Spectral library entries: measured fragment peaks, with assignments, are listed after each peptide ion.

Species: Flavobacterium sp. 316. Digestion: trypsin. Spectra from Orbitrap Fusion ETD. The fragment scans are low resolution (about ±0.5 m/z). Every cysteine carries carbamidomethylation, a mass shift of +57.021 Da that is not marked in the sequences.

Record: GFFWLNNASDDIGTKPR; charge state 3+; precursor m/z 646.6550
	120.18,1.00 "F immonium"
	121.11,0.17
	129.18,0.11
	130.16,0.13
	132.12,0.09
	136.15,0.08
	158.12,0.10 "y1-NH3"
	159.09,0.83 "W immonium"
	160.05,0.11
	170.03,0.09
	175.11,0.54 "y1"
	177.12,0.87 "a2"
	178.11,0.10
	183.23,0.08
	184.20,0.09
	185.20,0.09
	186.10,0.09
	187.17,0.17 "b2-H2O"
	200.18,0.09
	201.16,0.11
	205.12,0.37 "b2"
	211.13,0.10
	212.14,0.14
	227.20,0.08
	228.16,0.21
	229.12,0.32
	255.20,0.23 "y2-NH3"
	272.26,0.93 "y2"
	273.19,0.26
	283.16,0.13
	300.16,0.27
	306.18,0.34
	307.22,0.21
	318.17,0.17
	334.19,0.37 "b3-H2O"
	335.19,0.13
	342.16,0.14
	352.16,0.29 "b3"
	400.29,0.18 "y3"
	494.63,0.11 "y9^2"
	501.32,0.10 "y4"
	538.28,0.09 "b4"
	558.40,0.71 "y5"
	559.41,0.20 "y5+i"
	578.84,0.08
	587.53,0.16 "y11^2"
	617.35,0.08
	644.48,0.21 "y12^2"
	671.48,0.41 "y6"
	672.47,0.15 "y6+i"
	701.04,0.19 "y13^2"
	786.44,0.31 "y7"
	787.50,0.12 "y7+i"
	901.50,0.23 "y8"
	902.47,0.10 "y8+i"
	988.50,0.62 "y9"
	989.47,0.34 "y9+i"
	990.44,0.12
	1059.55,0.24 "y10"
	1060.51,0.17 "y10+i"
	1173.53,0.17 "y11"
	1174.59,0.09 "y11+i"
	1287.59,0.13 "y12"
	1288.60,0.08 "y12+i"
How sure: firm